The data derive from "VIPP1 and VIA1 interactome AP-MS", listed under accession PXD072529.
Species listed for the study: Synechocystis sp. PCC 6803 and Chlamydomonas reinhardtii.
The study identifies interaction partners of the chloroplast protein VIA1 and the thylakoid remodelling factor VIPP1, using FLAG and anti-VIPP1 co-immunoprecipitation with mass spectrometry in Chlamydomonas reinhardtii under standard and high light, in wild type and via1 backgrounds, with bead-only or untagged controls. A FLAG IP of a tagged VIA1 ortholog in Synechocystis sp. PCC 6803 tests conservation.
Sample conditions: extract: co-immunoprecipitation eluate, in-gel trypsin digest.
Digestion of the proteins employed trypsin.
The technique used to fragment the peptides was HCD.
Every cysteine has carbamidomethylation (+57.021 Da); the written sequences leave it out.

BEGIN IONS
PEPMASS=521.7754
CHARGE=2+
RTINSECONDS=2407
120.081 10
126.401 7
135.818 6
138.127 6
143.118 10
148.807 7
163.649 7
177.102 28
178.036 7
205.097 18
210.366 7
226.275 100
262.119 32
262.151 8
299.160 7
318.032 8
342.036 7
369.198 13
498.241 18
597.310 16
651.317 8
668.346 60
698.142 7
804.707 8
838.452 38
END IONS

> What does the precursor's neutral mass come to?
1041.536 Da, calculated as (m/z − 1.00728) × 2.

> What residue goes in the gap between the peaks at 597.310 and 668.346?
The residue mass of alanine (A) is 71.037, which matches the gap of 71.036.

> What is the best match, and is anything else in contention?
{"GFGLAVEHGR": "firm, 99%"}

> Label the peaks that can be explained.
120.081 imm(F), 177.102 a2, 205.097 b2, 262.119 b3, 299.160 y5++, 369.198 y3, 498.241 y4, 597.310 y5, 651.317 y6-NH3, 668.346 y6, 838.452 y8

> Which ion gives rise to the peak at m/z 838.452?
The ion y8 gives the peak at m/z 838.452; it corresponds to the last 8 residues (GLAVEHGR), charge 1+.

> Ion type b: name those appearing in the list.
b2 and b3.

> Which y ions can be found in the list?
y3, y4, y5, y6 and y8.